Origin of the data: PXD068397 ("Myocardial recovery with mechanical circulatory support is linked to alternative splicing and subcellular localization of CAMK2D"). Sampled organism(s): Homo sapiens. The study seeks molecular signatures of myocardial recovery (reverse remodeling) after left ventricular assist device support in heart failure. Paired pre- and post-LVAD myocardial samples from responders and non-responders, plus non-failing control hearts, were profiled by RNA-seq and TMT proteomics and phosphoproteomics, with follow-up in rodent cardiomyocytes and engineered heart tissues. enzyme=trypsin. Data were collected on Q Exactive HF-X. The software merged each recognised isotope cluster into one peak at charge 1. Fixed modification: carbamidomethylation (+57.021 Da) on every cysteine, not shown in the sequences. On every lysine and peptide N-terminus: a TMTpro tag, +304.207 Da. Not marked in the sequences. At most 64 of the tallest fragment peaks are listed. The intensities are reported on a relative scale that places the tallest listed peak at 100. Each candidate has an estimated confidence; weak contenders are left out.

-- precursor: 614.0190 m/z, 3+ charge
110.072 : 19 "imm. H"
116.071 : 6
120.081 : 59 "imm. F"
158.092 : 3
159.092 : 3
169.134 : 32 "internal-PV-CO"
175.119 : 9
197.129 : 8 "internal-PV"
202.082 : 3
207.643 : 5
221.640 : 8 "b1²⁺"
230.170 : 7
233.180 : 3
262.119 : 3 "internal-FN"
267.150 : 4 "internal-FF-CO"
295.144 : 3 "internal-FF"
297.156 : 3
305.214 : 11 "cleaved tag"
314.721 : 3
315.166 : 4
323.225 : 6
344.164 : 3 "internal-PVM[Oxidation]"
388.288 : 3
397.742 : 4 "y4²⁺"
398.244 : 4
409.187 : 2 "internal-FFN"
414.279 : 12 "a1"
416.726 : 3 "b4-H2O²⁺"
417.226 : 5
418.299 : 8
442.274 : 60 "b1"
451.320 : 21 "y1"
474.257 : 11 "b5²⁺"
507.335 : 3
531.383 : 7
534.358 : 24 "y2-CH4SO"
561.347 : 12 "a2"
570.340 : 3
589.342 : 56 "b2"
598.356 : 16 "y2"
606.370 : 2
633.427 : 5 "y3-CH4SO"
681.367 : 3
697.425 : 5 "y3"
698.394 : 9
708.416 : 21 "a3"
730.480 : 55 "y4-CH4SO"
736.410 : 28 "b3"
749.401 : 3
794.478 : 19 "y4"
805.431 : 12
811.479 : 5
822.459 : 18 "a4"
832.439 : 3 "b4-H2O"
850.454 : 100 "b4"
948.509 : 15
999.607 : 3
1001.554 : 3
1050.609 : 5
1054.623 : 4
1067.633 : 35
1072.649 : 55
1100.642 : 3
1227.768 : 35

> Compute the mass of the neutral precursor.
Neutral mass: 1839.035 Da; formula: (m/z − 1.00728) × 3.

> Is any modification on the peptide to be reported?
Yes, report oxidation on M9.

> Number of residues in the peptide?
10 amino acid residues.

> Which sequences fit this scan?
HFFNPVPVM[Oxidation]K, probability 99%

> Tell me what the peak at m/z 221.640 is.
m/z 221.640 is identified as b1²⁺, representing the first residue (H), charge 2+.

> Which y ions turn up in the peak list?
y1, y2, y3 and y4.

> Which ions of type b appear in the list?
b1, b2, b3, b4 and b5.